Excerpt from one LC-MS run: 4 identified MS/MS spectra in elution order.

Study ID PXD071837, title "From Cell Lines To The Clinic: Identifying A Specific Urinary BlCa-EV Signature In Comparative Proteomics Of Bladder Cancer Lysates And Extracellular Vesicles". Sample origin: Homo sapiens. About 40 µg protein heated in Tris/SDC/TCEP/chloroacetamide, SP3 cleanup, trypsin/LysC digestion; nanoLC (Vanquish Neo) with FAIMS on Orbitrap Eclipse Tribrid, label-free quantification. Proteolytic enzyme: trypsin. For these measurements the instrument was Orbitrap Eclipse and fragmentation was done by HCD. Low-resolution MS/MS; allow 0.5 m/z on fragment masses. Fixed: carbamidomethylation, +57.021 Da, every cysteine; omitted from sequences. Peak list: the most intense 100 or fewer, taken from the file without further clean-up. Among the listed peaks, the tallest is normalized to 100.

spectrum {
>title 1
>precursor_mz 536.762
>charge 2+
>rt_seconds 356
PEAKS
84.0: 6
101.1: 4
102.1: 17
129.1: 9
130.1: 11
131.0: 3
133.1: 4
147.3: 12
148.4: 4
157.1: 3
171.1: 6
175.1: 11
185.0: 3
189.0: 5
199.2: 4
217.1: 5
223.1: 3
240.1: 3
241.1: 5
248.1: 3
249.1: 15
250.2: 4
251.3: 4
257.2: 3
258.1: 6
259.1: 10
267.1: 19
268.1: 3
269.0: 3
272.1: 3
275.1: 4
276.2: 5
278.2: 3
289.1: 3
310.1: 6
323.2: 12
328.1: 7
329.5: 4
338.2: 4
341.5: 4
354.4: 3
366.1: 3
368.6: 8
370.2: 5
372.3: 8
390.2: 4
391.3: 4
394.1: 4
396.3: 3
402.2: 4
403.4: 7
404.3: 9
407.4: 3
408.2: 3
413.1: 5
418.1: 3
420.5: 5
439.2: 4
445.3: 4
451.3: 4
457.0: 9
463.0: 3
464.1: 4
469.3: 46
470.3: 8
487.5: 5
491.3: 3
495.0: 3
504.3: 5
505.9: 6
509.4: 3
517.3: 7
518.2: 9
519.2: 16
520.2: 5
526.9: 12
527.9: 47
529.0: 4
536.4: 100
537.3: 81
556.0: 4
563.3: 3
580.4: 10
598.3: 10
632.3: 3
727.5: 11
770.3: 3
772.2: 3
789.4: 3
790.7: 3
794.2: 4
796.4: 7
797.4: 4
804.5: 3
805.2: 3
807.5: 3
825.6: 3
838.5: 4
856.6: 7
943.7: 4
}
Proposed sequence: ESEEEPPKK (0.99)
Matched intensity: 27%
Interpreted peaks: y2 275.1, y3 372.3, y4 469.3, y5 598.3, y6 727.5, y7 856.6, b2 217.1, y1-H2O 129.1, y1-NH3 130.1, y2-H2O 257.2, y2-NH3 258.1, y5-H2O 580.4, b3-H2O 328.1, a1 102.1, a2 189.0, a7 770.3, parent-H2O++ 527.9, y4 M+1 470.3

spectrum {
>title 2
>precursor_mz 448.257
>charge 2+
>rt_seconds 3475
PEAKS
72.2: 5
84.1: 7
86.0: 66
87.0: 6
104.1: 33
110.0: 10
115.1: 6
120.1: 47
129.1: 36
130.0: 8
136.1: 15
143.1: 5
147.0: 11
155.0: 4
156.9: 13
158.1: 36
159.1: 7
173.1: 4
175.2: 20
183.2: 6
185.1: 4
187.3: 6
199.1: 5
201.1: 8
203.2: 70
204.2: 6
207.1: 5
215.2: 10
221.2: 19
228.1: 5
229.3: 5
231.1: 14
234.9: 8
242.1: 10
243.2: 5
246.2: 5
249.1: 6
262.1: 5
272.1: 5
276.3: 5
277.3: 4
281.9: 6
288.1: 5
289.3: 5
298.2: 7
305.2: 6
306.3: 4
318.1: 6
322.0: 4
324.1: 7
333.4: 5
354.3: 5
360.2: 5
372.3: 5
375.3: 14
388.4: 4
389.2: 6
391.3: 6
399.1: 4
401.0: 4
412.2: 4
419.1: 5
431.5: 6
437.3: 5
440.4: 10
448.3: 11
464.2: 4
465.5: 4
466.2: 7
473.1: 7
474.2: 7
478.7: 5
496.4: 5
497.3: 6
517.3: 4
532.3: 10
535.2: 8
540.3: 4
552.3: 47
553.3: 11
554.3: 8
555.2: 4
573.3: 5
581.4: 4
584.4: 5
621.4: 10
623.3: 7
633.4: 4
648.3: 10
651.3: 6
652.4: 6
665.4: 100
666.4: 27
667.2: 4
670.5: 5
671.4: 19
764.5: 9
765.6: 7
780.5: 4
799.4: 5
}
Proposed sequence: MVLYTLR (0.99)
Matched intensity: 40%
Interpreted peaks: y1 175.2, y3 389.2, y4 552.3, y5 665.4, y6 764.5, b2 231.1, y1-NH3 158.1, y5-NH3 648.3, a2 203.2, V immonium 72.2, L/I immonium 86.0, Y immonium 136.1, y4 M+1 553.3, y5 M+1 666.4

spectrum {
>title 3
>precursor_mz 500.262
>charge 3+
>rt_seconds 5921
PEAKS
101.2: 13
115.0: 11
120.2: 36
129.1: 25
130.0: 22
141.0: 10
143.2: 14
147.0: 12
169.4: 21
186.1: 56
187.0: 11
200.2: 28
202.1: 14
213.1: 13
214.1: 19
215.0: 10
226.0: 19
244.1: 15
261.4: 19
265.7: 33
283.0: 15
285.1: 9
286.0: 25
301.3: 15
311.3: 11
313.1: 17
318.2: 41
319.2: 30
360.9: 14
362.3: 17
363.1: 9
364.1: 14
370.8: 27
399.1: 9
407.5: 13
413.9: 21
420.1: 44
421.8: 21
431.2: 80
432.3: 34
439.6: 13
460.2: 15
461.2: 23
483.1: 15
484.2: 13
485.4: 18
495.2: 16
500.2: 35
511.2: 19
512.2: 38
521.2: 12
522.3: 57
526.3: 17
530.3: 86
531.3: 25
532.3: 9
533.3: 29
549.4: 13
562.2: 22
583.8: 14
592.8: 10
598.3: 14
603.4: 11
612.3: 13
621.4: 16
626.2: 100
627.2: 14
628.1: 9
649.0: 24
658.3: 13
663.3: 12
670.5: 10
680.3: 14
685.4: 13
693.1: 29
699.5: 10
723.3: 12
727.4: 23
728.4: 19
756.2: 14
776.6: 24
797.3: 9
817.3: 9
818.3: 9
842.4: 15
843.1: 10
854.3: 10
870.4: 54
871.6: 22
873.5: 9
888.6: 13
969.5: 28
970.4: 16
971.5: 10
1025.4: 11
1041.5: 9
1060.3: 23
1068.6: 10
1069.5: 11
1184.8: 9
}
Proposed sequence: DPEHFPFVVLGNK (0.99)
Matched intensity: 34%
Interpreted peaks: y1 147.0, y3 318.2, y4 431.2, y5 530.3, y5++ 265.7, y8 873.5, b2 213.1, b5 626.2, b6 723.3, b6++ 362.3, b7 870.4, b8 969.5, b8++ 485.4, b9 1068.6, y1-H2O 129.1, y2-NH3 244.1, b4-H2O 461.2, F immonium 120.2, y5 M+1 531.3, b5 M+1 627.2, b7 M+1 871.6, b8 M+1 970.4

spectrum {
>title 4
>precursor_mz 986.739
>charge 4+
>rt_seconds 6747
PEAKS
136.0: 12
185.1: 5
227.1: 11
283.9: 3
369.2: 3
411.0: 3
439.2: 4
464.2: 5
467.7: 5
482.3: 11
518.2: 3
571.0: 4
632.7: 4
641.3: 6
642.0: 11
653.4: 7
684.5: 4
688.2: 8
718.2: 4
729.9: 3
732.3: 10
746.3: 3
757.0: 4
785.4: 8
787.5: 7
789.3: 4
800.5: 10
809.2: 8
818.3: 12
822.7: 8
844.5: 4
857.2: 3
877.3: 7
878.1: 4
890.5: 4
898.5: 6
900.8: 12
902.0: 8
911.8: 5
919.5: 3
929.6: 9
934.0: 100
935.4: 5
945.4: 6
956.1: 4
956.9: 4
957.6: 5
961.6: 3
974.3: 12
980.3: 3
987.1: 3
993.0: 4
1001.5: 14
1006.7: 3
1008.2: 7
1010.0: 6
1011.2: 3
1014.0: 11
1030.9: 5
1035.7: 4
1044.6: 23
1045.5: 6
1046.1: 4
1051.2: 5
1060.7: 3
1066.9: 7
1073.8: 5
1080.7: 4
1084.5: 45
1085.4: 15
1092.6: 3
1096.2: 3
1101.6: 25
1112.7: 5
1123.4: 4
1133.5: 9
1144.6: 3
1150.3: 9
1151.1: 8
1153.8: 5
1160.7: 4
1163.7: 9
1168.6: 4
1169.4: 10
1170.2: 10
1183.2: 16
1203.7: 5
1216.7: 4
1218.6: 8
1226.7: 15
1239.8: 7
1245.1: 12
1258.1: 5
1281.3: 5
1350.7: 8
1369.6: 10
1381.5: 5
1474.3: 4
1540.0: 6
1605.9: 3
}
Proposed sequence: LVPEGPTPDSSEGNLSYLSSLSHLNNLSHLTTSSSFR (0.90)
Matched intensity: 18%
Interpreted peaks: y6 684.5, y7 785.4, y8 898.5, y13++ 732.3, y19++ 1044.6, y30+++ 1084.5, y33+++ 1169.4, b4 439.2, b11 1080.7, y11-NH3 1218.6, a2 185.1, y32+++ or b33+++ 1150.3, Y immonium 136.0